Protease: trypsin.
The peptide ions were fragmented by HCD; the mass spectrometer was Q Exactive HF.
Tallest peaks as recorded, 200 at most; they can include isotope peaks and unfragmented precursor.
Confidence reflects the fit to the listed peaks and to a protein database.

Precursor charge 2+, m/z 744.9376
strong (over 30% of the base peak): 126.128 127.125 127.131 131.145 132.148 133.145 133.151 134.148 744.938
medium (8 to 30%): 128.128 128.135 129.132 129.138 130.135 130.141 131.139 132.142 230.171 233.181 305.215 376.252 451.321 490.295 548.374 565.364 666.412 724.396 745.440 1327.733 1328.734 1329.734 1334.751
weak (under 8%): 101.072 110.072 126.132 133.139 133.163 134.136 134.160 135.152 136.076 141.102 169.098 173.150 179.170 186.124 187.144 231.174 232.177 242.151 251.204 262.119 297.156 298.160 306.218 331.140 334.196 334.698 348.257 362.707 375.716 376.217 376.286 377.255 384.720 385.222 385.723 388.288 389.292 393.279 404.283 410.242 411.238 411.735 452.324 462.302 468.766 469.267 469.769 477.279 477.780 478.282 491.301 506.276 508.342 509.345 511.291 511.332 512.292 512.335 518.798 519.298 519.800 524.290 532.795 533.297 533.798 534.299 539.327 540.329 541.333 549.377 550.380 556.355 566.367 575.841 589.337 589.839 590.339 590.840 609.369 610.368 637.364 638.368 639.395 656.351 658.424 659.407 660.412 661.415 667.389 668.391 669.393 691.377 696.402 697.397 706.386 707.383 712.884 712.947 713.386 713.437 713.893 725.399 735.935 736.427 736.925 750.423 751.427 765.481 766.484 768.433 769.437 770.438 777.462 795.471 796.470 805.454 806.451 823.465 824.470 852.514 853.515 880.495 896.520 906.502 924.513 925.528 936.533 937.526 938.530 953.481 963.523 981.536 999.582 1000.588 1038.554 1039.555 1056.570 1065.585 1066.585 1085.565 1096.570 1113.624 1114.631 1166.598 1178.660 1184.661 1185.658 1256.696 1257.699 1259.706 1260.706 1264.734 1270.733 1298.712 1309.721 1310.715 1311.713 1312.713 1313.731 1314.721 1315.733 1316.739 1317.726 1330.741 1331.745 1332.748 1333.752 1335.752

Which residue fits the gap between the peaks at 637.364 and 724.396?
With a residue mass of 87.032, serine (S) matches the gap of 87.032.

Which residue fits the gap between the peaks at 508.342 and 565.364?
With a residue mass of 57.021, glycine (G) matches the gap of 57.022.

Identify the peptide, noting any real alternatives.
[+304.2071]-ANFSVTGGK[+304.2071]
Est. probability: 99%

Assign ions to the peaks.
134.148 -> reporter, 133.151 -> reporter, 126.128 -> reporter, 133.145 -> reporter, 132.148 -> reporter, 127.131 -> reporter, 131.145 -> reporter, 127.125 -> reporter, 744.938 -> precursor++, 132.142 -> reporter, 130.141 -> reporter, 128.128 -> reporter, 131.139 -> reporter, 128.135 -> reporter, 745.440 -> precursor++ isotope, 129.138 -> reporter, 666.412 -> y4+, 129.132 -> reporter, 376.252 -> b1+, 565.364 -> y3+, 724.396 -> b4+, 451.321 -> y1+, 305.215 -> whole tag, 490.295 -> b2+, 130.135 -> reporter, 823.465 -> b5+, 637.364 -> b3+, 852.514 -> y6+, 924.513 -> b6+, 609.369 -> a3+, 765.481 -> y5+, 348.257 -> a1+, 508.342 -> y2+, 1113.624 -> y8+, 795.471 -> a5+, 805.454 -> b5-H2O+, 999.582 -> y7+, 725.399 -> b4+ isotope, 452.324 -> y1+ isotope, 706.386 -> b4-H2O+, 824.470 -> b5+ isotope, 736.427 -> precursor-NH3++, 1038.554 -> b8+, 696.402 -> a4+, 981.536 -> b7+, 853.515 -> y6+ isotope, 566.367 -> y3+ isotope, 1114.631 -> y8+ isotope, 638.368 -> b3+ isotope, 491.301 -> b2+ isotope, 462.302 -> a2+, 735.935 -> precursor-H2O++, 736.925 -> precursor-NH3++ isotope, 766.484 -> y5+ isotope, 806.451 -> b5-H2O+ isotope, 306.218 -> whole tag isotope, 906.502 -> b6-H2O+, 1039.555 -> b8+ isotope, 1000.588 -> y7+ isotope, 610.368 -> a3+ isotope, 707.383 -> b4-H2O+ isotope, 377.255 -> b1+ isotope, 126.132 -> reporter, 133.139 -> reporter, 796.470 -> a5+ isotope, 134.160 -> reporter, 135.152 -> reporter, 509.345 -> y2+ isotope, 963.523 -> b7-H2O+, 896.520 -> a6+

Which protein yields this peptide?
WD repeat-containing protein 5B (WDR5B, Q86VZ2), residues 260 to 268; number of other genes with the same peptide: 1.

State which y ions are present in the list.
y1, y2, y3, y4, y5, y6, y7 and y8.

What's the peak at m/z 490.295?
The peak at m/z 490.295 is the ion b2+, which here means the first 2 residues (AN), charge 1+.

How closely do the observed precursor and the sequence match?
Using the theoretical m/z of 744.9369, one obtains an error of +0.9 ppm.